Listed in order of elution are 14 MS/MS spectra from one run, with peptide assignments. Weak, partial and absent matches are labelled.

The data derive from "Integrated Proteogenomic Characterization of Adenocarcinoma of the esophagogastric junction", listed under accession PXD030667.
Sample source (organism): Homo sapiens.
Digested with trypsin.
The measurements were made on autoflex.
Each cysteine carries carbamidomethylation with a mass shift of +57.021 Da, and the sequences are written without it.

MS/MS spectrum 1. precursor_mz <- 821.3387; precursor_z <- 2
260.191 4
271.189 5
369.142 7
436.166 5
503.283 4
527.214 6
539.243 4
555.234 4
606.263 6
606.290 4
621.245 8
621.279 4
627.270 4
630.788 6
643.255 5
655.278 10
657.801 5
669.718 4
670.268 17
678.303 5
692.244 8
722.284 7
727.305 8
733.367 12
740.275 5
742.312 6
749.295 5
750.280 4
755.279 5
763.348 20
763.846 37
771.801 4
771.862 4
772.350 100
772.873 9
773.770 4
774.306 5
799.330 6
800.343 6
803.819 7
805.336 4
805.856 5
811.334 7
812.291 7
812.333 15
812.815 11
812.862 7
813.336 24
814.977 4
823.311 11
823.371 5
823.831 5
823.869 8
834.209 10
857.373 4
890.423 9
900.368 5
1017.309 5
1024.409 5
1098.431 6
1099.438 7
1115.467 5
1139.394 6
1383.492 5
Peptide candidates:
  STNSHQSS[Phospho]TENELK	80%
  STNSHQSST[Phospho]ENELK	15%
Too few site-determining ions to place the modification firmly.
Matched peaks under the best match: 772.35 (precursor-H3PO4 2+), 670.27 (y11 2+), 812.33 (precursor-H2O 2+), 733.37 (y6), 812.82 (precursor-NH3 2+), 655.28 (b6), 727.31 (y12 2+), 811.33 (b8-H3PO4), 1099.44 (y9-NH3 isotope), 1139.39 (b10), 742.31 (b7), 527.21 (b5), 1098.43 (y9-NH3), 900.37 (y7), 1115.47 (y9), 678.30 (y12-H3PO4 2+), 503.28 (y4)

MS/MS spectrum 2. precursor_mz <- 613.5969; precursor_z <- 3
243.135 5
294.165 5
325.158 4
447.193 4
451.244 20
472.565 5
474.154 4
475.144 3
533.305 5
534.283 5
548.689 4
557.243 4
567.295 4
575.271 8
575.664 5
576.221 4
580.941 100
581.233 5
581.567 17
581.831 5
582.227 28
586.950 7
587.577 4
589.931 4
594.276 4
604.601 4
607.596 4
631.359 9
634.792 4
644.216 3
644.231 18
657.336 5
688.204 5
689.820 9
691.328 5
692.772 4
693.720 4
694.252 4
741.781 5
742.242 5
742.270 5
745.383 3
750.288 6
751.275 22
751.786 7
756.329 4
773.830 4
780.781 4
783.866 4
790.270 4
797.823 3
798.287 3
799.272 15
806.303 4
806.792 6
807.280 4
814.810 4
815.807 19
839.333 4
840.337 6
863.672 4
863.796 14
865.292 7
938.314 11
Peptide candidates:
  RHS[Phospho]SGSMDDRPSLSAR	75%
  RHSSGS[Phospho]MDDRPSLSAR	5%
  RHSS[Phospho]GSMDDRPSLSAR	5%
Too few site-determining ions to place the modification firmly.
Matched peaks under the best match: 580.94 (precursor-H3PO4 3+), 451.24 (y8 2+), 938.31 (b8), 689.82 (y13 2+), 840.34 (b8-H3PO4), 294.17 (b2), 533.31 (y5), 607.60 (precursor-H2O 3+), 594.28 (b6-H3PO4)

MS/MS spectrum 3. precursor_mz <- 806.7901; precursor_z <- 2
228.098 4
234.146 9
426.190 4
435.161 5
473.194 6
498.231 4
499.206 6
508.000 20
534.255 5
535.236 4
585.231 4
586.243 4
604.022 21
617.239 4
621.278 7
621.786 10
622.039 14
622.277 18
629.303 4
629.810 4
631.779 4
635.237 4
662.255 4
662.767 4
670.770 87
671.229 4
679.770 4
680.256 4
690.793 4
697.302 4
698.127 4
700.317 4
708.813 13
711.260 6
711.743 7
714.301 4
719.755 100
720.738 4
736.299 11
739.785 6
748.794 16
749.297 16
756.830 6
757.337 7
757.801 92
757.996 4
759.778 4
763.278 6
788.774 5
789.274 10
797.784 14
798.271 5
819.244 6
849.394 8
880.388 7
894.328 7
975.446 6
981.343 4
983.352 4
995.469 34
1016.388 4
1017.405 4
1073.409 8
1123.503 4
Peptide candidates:
  SSPS[Phospho]TGS[Phospho]LDSGNESK	65%
  SSPST[Phospho]GS[Phospho]LDSGNESK	35%
Too few site-determining ions to place the modification firmly.
Matched peaks under the best match: 719.76 (y13 2+), 757.80 (precursor-H3PO4 2+), 670.77 (y13-H3PO4 2+), 797.78 (precursor-H2O 2+), 736.30 (y7), 234.15 (y2), 849.39 (y8), 1073.41 (y10), 621.28 (y6), 894.33 (b9-H3PO4), 975.45 (y10-H3PO4), 499.21 (b6-H3PO4), 763.28 (y14 2+), 711.26 (y13-NH3 2+), 798.27 (precursor-NH3 2+), 534.26 (y5), 1016.39 (y9), 714.30 (y14-H3PO4 2+), 981.34 (b10-H3PO4), 671.23 (y12 2+)

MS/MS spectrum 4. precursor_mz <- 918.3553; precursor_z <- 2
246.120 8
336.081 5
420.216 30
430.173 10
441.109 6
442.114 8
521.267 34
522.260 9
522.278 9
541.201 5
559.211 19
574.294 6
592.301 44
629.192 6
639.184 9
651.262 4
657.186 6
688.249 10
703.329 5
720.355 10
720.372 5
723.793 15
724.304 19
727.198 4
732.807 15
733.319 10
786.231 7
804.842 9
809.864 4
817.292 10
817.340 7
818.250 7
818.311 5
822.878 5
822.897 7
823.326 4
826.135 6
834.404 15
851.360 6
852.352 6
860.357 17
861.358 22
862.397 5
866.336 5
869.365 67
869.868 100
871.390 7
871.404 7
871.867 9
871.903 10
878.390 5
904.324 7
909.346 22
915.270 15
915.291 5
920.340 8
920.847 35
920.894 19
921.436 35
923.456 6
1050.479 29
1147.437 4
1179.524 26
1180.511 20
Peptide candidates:
  SWSS[Phospho]EEESNQATGTSR	45%
  SWS[Phospho]SEEESNQATGTSR	45%
  S[Phospho]WSSEEESNQATGTSR	10%
Too few site-determining ions to place the modification firmly.
Matched peaks under the best match: 869.87 (precursor-H3PO4 2+ isotope), 869.37 (precursor-H3PO4 2+), 592.30 (y6), 921.44 (y9), 521.27 (y5), 420.22 (y4), 1050.48 (y10), 1179.52 (y11), 909.35 (precursor-H2O 2+), 559.21 (b5-H3PO4), 732.81 (y14-H3PO4 2+), 834.40 (y8), 915.27 (b7), 720.36 (y7), 817.29 (b7-H3PO4), 688.25 (b6-H3PO4), 430.17 (b4-H3PO4), 639.18 (b5-H2O), 246.12 (a2), 904.32 (b8-H3PO4), 786.23 (b6), 574.29 (y6-H2O), 657.19 (b5), 629.19 (a5), 866.34 (y15-NH3 2+), 703.33 (y7-NH3)

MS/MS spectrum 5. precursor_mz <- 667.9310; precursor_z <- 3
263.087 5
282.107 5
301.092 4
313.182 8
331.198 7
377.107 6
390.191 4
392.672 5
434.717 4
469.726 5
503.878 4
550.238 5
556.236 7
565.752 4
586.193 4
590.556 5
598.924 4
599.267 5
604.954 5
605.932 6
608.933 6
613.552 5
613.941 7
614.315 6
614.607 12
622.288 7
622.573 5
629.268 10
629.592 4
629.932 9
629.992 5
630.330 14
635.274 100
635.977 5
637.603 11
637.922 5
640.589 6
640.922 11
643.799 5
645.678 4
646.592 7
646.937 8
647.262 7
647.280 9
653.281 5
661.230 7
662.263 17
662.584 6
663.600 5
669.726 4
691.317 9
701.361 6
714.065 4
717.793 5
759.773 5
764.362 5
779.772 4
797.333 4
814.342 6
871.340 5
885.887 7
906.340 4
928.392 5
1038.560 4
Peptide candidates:
  M[Oxidation]NDFHIS[Phospho]DDEEKNPSK	85%
Modified residues: oxidation on M1 and phosphorylation on S7
Matched peaks: 635.27 (precursor-H3PO4 3+), 662.26 (precursor-NH3 3+), 313.18 (y3-H2O), 331.20 (y3), 661.23 (b5), 622.29 (y11-H3PO4 2+), 377.11 (b3), 764.36 (y13-H3PO4 2+), 586.19 (b9 2+), 565.75 (y10-H3PO4 2+)

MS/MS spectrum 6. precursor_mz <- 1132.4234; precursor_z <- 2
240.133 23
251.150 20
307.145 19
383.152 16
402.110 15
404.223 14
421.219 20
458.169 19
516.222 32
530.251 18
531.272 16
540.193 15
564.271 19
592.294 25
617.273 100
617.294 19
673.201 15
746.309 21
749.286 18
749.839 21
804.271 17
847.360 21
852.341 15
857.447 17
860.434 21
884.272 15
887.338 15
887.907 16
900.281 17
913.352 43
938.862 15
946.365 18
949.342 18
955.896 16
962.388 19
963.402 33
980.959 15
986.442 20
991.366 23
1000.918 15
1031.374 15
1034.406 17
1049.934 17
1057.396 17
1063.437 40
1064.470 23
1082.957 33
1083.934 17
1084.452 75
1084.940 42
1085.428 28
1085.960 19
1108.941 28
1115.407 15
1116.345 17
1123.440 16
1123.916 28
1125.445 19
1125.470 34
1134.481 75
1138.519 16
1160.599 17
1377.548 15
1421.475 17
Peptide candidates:
  AISEDSGCDS[Phospho]VTDTEPEDEK	55%
  AISEDS[Phospho]GCDSVTDTEPEDEK	30%
Too few site-determining ions to place the modification firmly.
Matched peaks under the best match: 617.27 (y5), 1063.44 (y9), 516.22 (b5), 1123.92 (precursor-NH3 2+), 991.37 (y18-H3PO4 2+), 746.31 (y6), 847.36 (y7), 962.39 (y8)

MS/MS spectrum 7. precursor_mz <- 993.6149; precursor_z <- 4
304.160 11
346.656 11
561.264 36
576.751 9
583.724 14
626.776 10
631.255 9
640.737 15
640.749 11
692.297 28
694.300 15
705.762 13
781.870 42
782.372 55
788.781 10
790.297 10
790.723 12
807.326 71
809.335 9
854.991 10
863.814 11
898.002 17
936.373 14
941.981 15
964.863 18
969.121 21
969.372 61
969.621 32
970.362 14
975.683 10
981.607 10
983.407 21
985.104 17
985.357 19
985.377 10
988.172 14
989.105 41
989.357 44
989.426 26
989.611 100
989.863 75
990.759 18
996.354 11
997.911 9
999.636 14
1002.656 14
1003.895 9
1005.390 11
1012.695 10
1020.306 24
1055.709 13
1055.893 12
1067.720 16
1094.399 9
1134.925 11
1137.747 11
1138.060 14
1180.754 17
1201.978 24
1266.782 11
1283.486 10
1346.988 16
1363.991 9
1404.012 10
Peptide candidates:
  EKQEEEVDY[Phospho]ESEEEEEREGEENDDEDMQEER	85%
  EKQEEEVDYES[Phospho]EEEEEREGEENDDEDMQEER	5%
Too few site-determining ions to place the modification firmly.
Modified residues: phosphorylation on Y9
Matched peaks under the best match: 989.61 (precursor-NH3 4+ isotope), 989.86 (precursor-NH3 4+ 2nd isotope), 807.33 (y6), 969.37 (precursor-H3PO4 4+ isotope), 989.36 (precursor-NH3 4+), 989.11 (precursor-H2O 4+), 561.26 (y4), 969.62 (precursor-H3PO4 4+ 2nd isotope), 692.30 (y5), 969.12 (precursor-H3PO4 4+), 898.00 (b21 3+), 640.74 (y10 2+), 936.37 (y7), 583.72 (y9 2+), 1055.71 (b25 3+), 1137.75 (b27 3+), 1005.39 (y16 2+), 304.16 (y2), 346.66 (y5 2+), 1012.70 (b24 3+), 790.30 (y6-NH3), 854.99 (b20 3+)

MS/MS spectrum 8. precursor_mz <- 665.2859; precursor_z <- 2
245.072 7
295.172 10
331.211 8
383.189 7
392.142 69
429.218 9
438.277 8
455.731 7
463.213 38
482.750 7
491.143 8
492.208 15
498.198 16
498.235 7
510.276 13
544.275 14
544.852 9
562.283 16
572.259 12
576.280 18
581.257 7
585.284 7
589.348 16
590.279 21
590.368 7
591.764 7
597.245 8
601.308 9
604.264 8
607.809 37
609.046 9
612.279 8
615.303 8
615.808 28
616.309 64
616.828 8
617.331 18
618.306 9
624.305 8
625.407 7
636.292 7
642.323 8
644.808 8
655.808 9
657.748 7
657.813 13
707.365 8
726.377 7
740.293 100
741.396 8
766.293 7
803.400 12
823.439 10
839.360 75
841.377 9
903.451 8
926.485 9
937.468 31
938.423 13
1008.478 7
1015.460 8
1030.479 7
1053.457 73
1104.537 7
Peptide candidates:
  FEDVVNQSS[Phospho]PK	75%
  FEDVVNQS[Phospho]SPK	25%
Too few site-determining ions to place the modification firmly.
Matched peaks under the best match: 740.29 (y6), 839.36 (y7), 1053.46 (y9), 392.14 (b3), 616.31 (precursor-H3PO4 2+), 590.28 (b5), 562.28 (a5), 498.20 (y4), 938.42 (y8), 572.26 (b5-H2O), 642.32 (y6-H3PO4), 741.40 (y7-H3PO4)

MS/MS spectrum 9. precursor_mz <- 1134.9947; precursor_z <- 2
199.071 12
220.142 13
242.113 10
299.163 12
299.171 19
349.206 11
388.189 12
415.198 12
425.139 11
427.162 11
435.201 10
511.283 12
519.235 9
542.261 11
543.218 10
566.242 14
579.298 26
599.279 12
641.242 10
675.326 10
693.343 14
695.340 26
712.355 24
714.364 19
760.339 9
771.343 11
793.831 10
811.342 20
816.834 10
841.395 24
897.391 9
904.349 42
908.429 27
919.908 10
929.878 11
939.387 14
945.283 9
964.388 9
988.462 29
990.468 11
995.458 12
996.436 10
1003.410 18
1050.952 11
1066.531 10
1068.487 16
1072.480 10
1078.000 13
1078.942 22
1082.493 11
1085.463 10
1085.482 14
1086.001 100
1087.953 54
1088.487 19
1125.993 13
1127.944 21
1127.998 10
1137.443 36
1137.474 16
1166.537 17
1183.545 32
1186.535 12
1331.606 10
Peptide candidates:
  T[Phospho]KSENGLEFTSSGSANTETTK	50%
  TKS[Phospho]ENGLEFTSSGSANTETTK	45%
Too few site-determining ions to place the modification firmly.
Matched peaks under the best match: 1086.00 (precursor-H3PO4 2+), 1183.55 (y12), 988.46 (b9-H3PO4), 908.43 (y9), 579.30 (y5), 841.40 (b8-H3PO4), 712.36 (b7-H3PO4), 299.17 (b3-H3PO4), 1166.54 (y12-NH3), 939.39 (b8), 693.34 (y6), 1125.99 (precursor-H2O 2+), 995.46 (y10), 599.28 (b6-H3PO4), 349.21 (y3), 542.26 (b5-H3PO4), 1082.49 (y11), 675.33 (y6-H2O)

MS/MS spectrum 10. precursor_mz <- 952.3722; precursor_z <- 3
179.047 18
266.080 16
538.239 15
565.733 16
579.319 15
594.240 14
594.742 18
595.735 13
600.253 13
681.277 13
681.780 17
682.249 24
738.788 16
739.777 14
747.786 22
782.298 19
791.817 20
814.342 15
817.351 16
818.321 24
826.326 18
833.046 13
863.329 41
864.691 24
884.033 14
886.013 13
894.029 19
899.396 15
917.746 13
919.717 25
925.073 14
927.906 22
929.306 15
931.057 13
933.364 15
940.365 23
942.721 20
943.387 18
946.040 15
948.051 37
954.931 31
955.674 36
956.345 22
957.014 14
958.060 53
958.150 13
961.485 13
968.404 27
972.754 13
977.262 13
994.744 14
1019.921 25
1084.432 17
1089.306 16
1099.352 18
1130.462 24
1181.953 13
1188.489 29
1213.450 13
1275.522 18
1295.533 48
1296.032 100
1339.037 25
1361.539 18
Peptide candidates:
  S[Phospho]RTLS[Phospho]QSSESGTLSSGPPGHTM[Oxidation]EVSC	25%
  S[Phospho]RTLSQS[Phospho]SESGTLSSGPPGHTM[Oxidation]EVSC	15%
  S[Phospho]RTLSQSS[Phospho]ESGTLSSGPPGHTM[Oxidation]EVSC	10%
  S[Phospho]RTLSQSSES[Phospho]GTLSSGPPGHTM[Oxidation]EVSC	10%
Too few site-determining ions to place the modification firmly.
Matched peaks under the best match: 1296.03 (b24 2+ isotope), 1295.53 (b24 2+), 863.33 (b16 2+), 968.40 (y19 2+), 919.72 (precursor-H3PO4 3+), 1339.04 (b25 2+), 682.25 (b12-H2O 2+), 1130.46 (y10), 747.79 (b13 2+), 782.30 (b14-H2O 2+), 179.05 (y1), 826.33 (b15-NH3 2+), 594.74 (y11 2+ isotope), 1361.54 (y13), 681.78 (y13 2+ isotope), 266.08 (y2), 565.73 (y10 2+), 738.79 (b13-H2O 2+), 538.24 (b4), 814.34 (b16-H3PO4 2+), 594.24 (y11 2+), 681.28 (y13 2+)

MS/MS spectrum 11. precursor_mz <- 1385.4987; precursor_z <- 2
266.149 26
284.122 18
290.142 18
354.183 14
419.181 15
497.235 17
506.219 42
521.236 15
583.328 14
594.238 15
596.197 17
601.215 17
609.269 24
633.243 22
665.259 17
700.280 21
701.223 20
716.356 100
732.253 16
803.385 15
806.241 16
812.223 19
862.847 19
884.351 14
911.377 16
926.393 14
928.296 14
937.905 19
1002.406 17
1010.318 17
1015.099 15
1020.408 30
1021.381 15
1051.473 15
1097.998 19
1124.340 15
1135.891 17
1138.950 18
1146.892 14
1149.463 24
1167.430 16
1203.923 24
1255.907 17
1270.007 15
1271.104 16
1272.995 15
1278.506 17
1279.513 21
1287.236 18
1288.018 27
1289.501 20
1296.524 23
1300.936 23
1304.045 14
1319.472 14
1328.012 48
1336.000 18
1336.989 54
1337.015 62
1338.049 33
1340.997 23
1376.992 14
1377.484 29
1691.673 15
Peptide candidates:
  GLNGCES[Phospho]PDADDYFEHS[Phospho]PLSEDR	90%
Modified residues: phosphorylation on S7 and phosphorylation on S17
Matched peaks: 716.36 (y6), 506.22 (y4), 1020.41 (y8), 1377.48 (precursor-NH3 2+ isotope), 1149.46 (y9), 1296.52 (y10), 700.28 (b7-H3PO4), 1279.51 (y10-NH3), 937.91 (y16-H3PO4 2+), 284.12 (internal PDA), 290.14 (y2), 1010.32 (b9), 1278.51 (y10-H2O), 1002.41 (y8-H2O), 1167.43 (b20-H2O 2+), 1021.38 (y17-H3PO4 2+), 419.18 (y3), 1051.47 (y9-H3PO4), 1376.99 (precursor-NH3 2+)

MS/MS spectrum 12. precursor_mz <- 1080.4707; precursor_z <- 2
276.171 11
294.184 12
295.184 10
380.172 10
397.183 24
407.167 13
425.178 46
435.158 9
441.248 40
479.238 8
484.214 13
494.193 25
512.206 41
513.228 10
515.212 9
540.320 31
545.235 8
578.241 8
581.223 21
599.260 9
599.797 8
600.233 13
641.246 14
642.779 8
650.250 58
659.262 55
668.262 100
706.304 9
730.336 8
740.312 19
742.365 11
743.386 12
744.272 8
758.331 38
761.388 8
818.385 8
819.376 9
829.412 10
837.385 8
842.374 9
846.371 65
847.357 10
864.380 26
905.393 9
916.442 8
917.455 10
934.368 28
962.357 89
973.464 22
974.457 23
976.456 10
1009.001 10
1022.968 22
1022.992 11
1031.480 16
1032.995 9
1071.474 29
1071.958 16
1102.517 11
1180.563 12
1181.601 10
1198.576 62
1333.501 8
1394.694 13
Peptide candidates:
  [Acetyl]-ASSHSSS[Phospho]PVPQGSSSDVFFK	60%
  [Acetyl]-ASSHSS[Phospho]SPVPQGSSSDVFFK	40%
Too few site-determining ions to place the modification firmly.
Matched peaks under the best match: 668.26 (b7-H3PO4), 962.36 (b9), 1198.58 (y11), 425.18 (b4), 512.21 (b5), 441.25 (y3), 540.32 (y4), 1071.47 (precursor-H2O 2+), 934.37 (a9), 864.38 (b9-H3PO4), 494.19 (b5-H2O), 397.18 (a4), 973.46 (y9), 581.22 (b6-H2O), 1071.96 (precursor-NH3 2+), 1031.48 (precursor-H3PO4 2+), 484.21 (a5), 407.17 (b4-H2O), 1394.69 (y13), 1180.56 (y11-H2O), 294.18 (y2), 276.17 (y2-H2O), 829.41 (y7), 599.80 (y11 2+), 916.44 (y8)

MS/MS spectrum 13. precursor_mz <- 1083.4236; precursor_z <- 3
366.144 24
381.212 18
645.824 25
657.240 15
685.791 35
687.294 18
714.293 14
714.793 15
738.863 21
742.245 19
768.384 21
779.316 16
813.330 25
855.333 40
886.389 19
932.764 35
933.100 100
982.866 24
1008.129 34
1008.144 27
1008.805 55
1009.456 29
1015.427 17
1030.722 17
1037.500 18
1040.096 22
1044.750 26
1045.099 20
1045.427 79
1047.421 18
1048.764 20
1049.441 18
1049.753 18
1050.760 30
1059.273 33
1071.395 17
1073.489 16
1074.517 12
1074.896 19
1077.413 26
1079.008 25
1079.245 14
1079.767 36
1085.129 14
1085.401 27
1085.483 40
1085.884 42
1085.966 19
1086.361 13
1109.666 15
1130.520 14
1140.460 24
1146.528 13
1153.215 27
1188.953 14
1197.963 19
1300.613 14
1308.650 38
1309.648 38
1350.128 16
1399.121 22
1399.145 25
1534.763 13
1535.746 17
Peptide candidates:
  [Gln->pyro-Glu]-QEEEQDLDGEKGPSS[Phospho]EGPEEEDGEGFSFK	50%
  [Gln->pyro-Glu]-QEEEQDLDGEKGPS[Phospho]SEGPEEEDGEGFSFK	35%
Too few site-determining ions to place the modification firmly.
Matched peaks under the best match: 855.33 (b7), 685.79 (y12 2+), 1050.76 (precursor-H3PO4 3+), 1077.41 (precursor-H2O 3+), 813.33 (y15-H3PO4 2+), 982.87 (y18 2+), 742.25 (b6), 886.39 (y8), 381.21 (y3), 1015.43 (y9), 714.79 (y13 2+ isotope), 714.29 (y13 2+), 1188.95 (y22-NH3 2+)

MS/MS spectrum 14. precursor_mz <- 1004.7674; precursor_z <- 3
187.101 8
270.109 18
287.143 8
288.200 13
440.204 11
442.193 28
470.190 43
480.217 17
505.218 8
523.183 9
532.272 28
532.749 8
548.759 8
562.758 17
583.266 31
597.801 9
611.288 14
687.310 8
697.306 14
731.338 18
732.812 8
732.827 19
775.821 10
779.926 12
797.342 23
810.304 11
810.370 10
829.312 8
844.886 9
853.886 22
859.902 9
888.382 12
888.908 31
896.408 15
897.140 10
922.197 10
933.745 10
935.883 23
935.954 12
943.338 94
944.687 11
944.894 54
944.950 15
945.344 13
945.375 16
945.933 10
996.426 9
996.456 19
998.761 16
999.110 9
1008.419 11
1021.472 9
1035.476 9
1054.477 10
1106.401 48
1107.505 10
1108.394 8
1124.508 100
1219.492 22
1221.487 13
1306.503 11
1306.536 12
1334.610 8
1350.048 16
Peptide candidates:
  DVTPGHNFQGAPGDAELSLYDS[Phospho]EEDIR	80%
  DVTPGHNFQGAPGDAELSLY[Phospho]DSEEDIR	5%
Too few site-determining ions to place the modification firmly.
Matched peaks under the best match: 1124.51 (b11), 943.34 (y7), 944.89 (y16 2+), 1106.40 (y8), 470.19 (internal PGDAE), 583.27 (internal PGDAEL), 532.27 (y4), 935.88 (y16-H2O 2+), 797.34 (b16 2+), 853.89 (b17 2+), 1219.49 (y9), 996.46 (b9), 732.83 (b15 2+), 270.11 (internal PGD), 562.76 (b11 2+), 998.76 (precursor-H2O 3+), 944.95 (b19-H2O 2+), 697.31 (b14 2+), 611.29 (b12 2+), 288.20 (y2), 1306.54 (y10), 1008.42 (y8-H3PO4), 810.30 (y6-H2O), 844.89 (b17-H2O 2+), 1035.48 (b20 2+)